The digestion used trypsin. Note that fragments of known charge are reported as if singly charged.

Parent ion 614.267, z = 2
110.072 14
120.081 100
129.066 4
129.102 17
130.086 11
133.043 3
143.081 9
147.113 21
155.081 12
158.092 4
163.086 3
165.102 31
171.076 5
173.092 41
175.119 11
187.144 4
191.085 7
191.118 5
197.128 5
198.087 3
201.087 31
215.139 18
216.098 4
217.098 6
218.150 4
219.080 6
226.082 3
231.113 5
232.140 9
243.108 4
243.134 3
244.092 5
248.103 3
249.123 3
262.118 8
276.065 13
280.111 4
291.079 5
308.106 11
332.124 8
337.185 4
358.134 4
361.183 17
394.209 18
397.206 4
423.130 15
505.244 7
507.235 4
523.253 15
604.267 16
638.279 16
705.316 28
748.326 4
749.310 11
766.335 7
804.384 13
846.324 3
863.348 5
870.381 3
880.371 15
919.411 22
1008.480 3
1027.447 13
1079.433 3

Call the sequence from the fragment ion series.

For precursor m/z 614.267 and charge 2+: neutral mass 1226.519 Da.

In the y series, reading runs from the C-terminus and begins at water plus a proton (19.018):
y1 147.113: +128.095 = K
y2 337.185: +190.072 = W(+3.99)
y3 394.209: +57.024 = G
y4 523.253: +129.044 = E
y5 638.279: +115.026 = D
y6 766.335: +128.056 = Q
y7 880.371: +114.036 = N
y8 1027.447: +147.076 = F
From the last y ion up to MH+: 200.08 = perhaps A + E (order unknown)

These steps get as far as <gap 200.08>FNQDEGW(+3.99)K, leaving the gaps open.

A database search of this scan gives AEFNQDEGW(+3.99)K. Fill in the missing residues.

Gap 200.08 -> AE (200.080)
Its calculated mass is 1226.520 Da, and the precursor gives 1226.519.

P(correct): 90%
Peaks accounted for: 120.08 (immonium F) | 129.10 (y1-H2O) | 130.09 (y1-NH3) | 147.11 (y1) | 173.09 (a2) | 201.09 (b2) | 216.10 (int. QD-CO) | 243.11 (int. NQ) | 244.09 (int. QD) | 248.10 (int. GW(+3.99)) | 262.12 (int. FN) | 337.19 (y2) | 358.13 (int. NQD) | 394.21 (y3) | 505.24 (y4-H2O) | 523.25 (y4) | 638.28 (y5) | 748.33 (y6-H2O) | 749.31 (y6-NH3) | 766.34 (y6) | 863.35 (y7-NH3) | 880.37 (y7) | 1027.45 (y8)